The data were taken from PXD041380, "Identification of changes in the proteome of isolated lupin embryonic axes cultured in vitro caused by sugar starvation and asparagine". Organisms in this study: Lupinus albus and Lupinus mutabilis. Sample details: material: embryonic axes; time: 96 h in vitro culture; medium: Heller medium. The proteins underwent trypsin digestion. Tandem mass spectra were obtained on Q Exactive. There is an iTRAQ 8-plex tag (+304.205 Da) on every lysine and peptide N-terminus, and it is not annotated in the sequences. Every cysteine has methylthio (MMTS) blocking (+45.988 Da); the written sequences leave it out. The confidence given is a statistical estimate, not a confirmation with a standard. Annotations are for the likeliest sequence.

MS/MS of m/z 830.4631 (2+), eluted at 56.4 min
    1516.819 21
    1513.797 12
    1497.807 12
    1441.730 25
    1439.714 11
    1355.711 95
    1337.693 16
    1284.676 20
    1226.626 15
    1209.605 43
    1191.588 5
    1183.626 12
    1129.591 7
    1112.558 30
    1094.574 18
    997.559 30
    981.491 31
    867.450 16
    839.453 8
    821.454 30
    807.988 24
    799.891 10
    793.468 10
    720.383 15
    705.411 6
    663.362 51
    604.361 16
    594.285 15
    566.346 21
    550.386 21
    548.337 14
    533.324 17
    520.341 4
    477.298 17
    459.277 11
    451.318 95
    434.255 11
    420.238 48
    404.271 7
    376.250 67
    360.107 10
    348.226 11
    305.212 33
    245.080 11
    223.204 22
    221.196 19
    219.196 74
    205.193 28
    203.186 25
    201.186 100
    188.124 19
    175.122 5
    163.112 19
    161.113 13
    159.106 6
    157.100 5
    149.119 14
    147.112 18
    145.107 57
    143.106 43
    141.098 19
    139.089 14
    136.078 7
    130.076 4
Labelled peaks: no ion series assigned
Ranking: unidentified